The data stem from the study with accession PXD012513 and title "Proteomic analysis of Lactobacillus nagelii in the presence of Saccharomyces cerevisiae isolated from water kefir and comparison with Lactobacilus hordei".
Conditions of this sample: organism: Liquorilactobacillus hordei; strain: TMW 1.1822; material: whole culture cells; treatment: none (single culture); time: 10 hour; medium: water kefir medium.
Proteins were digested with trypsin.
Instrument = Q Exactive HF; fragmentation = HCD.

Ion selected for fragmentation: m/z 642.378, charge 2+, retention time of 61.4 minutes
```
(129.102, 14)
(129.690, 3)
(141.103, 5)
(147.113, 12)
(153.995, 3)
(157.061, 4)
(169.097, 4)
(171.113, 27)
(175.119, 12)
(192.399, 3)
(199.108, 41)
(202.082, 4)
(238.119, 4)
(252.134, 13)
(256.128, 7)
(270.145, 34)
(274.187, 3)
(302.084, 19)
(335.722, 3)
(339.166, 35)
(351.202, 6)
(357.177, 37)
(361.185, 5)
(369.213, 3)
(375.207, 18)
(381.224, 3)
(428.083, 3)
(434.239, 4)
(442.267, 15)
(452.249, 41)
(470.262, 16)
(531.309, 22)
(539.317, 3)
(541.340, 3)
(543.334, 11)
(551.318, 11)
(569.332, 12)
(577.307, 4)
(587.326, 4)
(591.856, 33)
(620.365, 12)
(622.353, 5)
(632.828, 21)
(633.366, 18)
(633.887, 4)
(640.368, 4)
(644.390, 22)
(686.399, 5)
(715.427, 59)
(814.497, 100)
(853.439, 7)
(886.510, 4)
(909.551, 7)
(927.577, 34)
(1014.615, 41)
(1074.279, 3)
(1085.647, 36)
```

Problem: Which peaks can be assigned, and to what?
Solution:
y1	147.113
y3	375.207
y4	531.309
y5	644.390
y6	715.427
y7	814.497
y8	927.577
y9	1014.615
y10	1085.647
y10++	543.334
y11++	591.856
b2	199.108
b3	270.145
b4	357.177
b5	470.262
b6	569.332
b7	640.368
b9	909.551
y1-H2O	129.102
b3-H2O	252.134
b4-H2O	339.166
b5-H2O	452.249
b6-H2O	551.318
b7-H2O	622.353
a2	171.113
a5	442.267
p-H2O++	633.366
internal PA-CO	141.103
internal PA	169.097
internal PAS-H2O	238.119
internal PAS	256.128
internal PASI	369.213
internal PASIVA	539.317

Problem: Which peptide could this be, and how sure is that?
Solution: TPASIVAIRPMK
Match probability: 0.99

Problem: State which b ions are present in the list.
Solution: b2, b3, b4, b5, b6, b7 and b9.

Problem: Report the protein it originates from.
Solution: Cell shape-determining protein MreB (mreB, A0A3Q8CLW9, Liquorilactobacillus nagelii), residues 58 to 69; number of other genes with the same peptide: 1.

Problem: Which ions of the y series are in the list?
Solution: y1, y3, y4, y5, y6, y7, y8, y9, y10 and y11.

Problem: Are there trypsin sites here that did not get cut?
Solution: None.